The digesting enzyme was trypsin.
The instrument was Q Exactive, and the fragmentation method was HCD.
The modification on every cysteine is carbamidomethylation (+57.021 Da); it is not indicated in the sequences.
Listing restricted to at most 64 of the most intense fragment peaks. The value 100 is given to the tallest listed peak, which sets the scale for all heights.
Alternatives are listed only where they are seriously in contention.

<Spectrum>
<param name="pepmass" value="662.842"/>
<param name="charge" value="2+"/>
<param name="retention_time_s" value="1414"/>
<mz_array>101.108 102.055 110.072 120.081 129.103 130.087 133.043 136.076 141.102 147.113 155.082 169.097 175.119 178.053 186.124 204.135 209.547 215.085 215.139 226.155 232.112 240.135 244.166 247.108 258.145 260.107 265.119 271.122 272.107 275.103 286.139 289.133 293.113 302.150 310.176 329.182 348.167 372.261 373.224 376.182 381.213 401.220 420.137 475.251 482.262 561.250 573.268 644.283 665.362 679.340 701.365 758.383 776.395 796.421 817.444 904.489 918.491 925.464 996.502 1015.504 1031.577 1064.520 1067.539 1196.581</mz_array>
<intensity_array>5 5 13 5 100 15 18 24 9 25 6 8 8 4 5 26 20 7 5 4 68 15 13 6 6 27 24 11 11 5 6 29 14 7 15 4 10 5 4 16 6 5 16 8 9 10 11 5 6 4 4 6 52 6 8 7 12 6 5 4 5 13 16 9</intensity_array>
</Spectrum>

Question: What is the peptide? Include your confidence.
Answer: {"KEAAENSLTAYK": "almost certain, 99%"}

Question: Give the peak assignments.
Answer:
  101.108 a1+
  102.055 imm E
  129.103 y1-H2O+
  130.087 y1-NH3+
  136.076 imm Y
  147.113 y1+
  240.135 b2-H2O+
  258.145 b2+
  310.176 y2+
  329.182 b3+
  381.213 y3+
  482.262 y4+
  796.421 y7+
  925.464 y8+
  996.502 y9+
  1015.504 b10+
  1067.539 y10+
  1196.581 y11+

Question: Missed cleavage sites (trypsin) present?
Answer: Missed after K1; count 1.

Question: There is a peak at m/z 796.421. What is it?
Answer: That peak, m/z 796.421, is y7+: the last 7 residues (NSLTAYK), charge 1+.

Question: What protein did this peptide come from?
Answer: Vacuolar protein sorting-associated protein 52 homolog (A0A1I8H0A4), residues 120 to 131 (other genes whose proteins hold it: 15).

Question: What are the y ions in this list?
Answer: y1, y2, y3, y4, y7, y8, y9, y10 and y11.